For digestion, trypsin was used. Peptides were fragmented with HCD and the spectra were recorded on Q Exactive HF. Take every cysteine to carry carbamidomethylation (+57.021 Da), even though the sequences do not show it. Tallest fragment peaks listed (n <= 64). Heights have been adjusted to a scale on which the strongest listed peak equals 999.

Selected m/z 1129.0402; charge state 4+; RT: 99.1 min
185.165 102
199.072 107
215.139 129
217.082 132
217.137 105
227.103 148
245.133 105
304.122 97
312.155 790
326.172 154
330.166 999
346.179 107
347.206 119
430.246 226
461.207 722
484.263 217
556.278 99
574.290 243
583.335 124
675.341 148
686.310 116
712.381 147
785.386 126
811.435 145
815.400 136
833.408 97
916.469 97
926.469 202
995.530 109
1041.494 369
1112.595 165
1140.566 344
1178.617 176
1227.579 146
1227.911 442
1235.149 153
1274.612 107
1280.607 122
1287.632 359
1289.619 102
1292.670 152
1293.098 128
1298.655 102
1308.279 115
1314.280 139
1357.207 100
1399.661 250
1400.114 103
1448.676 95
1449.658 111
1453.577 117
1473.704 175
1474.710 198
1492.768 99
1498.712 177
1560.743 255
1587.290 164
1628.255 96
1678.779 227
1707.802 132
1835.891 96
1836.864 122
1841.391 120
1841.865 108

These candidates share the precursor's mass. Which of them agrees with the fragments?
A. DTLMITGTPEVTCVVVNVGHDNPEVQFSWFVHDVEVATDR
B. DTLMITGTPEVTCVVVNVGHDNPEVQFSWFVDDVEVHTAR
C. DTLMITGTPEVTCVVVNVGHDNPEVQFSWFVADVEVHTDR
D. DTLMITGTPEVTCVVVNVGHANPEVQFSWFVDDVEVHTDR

The answer is B.

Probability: 99%
Ions assigned: b3 330.166, b3-H2O 312.155, b4 461.207, y32+++ iso1 1227.911, y9 1041.494, y11 1287.632, y10 1140.566, y13 1560.743, b5 574.290, b30-NH3++ 1678.779, y4 484.263, y8 926.469, y12 iso1 1474.710, y12 1473.704, internal-PEV 326.172, b6 675.341, internal-PE 227.103, y6 712.381, y32+++ 1227.579, y7 811.435, b8-H2O 815.400, b2 217.082, y14 1707.802, internal-TL 215.139, y5 583.335, y3 347.206, internal-TLM 346.179, b2-H2O 199.072, internal-LM-CO 217.137, internal-LM 245.133, b5-H2O 556.278, b8 833.408, y15 1835.891, y25++ 1448.676